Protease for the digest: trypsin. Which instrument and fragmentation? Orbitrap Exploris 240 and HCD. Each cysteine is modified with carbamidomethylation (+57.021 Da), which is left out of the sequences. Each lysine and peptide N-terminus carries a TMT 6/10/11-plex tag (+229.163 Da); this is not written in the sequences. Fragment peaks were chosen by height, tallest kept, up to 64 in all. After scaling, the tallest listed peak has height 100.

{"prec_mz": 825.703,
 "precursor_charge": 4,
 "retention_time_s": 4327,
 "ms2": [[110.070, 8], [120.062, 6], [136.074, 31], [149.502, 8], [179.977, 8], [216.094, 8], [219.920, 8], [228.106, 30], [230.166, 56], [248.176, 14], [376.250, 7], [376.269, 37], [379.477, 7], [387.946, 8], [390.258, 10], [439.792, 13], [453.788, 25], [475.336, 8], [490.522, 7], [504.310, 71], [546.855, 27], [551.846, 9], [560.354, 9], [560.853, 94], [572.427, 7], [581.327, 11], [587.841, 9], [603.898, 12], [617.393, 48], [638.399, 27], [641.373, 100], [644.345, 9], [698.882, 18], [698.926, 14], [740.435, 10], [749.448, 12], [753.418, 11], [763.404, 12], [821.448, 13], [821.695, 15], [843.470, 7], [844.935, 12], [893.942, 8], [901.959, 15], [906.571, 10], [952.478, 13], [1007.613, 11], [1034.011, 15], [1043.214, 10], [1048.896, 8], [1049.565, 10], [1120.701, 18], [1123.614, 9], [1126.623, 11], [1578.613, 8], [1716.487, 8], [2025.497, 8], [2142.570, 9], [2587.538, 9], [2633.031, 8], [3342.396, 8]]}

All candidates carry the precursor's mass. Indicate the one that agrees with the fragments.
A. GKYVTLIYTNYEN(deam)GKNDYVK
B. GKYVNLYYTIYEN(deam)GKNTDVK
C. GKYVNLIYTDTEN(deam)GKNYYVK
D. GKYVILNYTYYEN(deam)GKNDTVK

A (GKYVTLIYTNYEN(deam)GKNDYVK). Matching the b and y ions to the spectrum gives 19 for A, 4 for B, 5 for C and 4 for D.

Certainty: 0.98
Peak assignments:
136.074,Y immonium
216.094,internal-TN
230.166,intact tag
376.269,y1
453.788,b4^2
475.336,y2
504.310,b5^2
551.846,b6-H2O^2
560.853,b6^2
617.393,b7^2
638.399,y3
641.373,y7^2
644.345,internal-N(deam)GKN
698.882,y8^2
698.926,b8^2
740.435,b9-H2O^2
749.448,b9^2
753.418,y4
763.404,y9^2
821.448,precursor-NH3^4
821.695,precursor-NH3^4 iso1
844.935,y10^2
901.959,y11^2
906.571,b4
952.478,y12^2
1007.613,b5
1034.011,y13^2
1120.701,b6